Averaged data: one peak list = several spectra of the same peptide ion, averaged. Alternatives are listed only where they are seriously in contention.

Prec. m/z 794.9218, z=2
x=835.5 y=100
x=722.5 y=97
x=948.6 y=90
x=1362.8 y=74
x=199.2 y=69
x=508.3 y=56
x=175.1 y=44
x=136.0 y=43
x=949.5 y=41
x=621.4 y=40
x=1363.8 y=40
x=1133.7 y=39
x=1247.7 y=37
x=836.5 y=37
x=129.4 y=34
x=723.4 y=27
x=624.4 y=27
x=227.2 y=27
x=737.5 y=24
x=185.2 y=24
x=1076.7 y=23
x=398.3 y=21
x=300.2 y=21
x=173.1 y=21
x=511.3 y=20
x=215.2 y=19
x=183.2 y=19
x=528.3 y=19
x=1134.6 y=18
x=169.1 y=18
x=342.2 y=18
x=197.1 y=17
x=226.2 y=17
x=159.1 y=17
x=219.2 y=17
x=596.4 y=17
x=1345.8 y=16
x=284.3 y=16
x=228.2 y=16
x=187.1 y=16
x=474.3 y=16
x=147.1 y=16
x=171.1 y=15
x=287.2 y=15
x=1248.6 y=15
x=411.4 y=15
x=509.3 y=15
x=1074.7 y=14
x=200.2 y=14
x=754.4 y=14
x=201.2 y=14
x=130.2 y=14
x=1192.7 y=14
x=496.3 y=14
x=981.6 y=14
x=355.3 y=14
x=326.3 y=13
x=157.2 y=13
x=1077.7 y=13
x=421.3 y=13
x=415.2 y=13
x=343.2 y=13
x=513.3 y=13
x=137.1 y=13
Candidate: ILDNGQLLTLSMDR
Confidence: very high, 99%
Other candidates: none close
Molecular formula: C67H117N19O23S; Calculated mass: 1587.8290 Da; Share of listed intensity explained: 63%; Backbone bonds with an ion: 11 of 13
Ion assignments: 157.2 = y1-H2O+; 175.1 = y1+; 199.2 = a2+; 227.2 = b2+; 342.2 = b3+; 421.3 = y3+; 496.3 = b5-NH3+; 508.3 = y4+; 509.3 = y4+ isotope; 513.3 = b5+; 621.4 = y5+; 624.4 = b6-NH3+; 722.5 = y6+; 723.4 = y6+ isotope; 737.5 = b7-NH3+; 754.4 = b7+; 835.5 = y7+; 836.5 = y7+ isotope; 948.6 = y8+; 949.5 = y8+ isotope; 1076.7 = y9+; 1077.7 = y9+ isotope; 1133.7 = y10+; 1134.6 = y10+ isotope; 1247.7 = y11+; 1248.6 = y11+ isotope; 1345.8 = y12-NH3+; 1362.8 = y12+; 1363.8 = y12+ isotope

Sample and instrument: Sample from Zea mays. Precursor fragmentation: HCD. Fragment masses are of low resolution, good to about 0.5 m/z.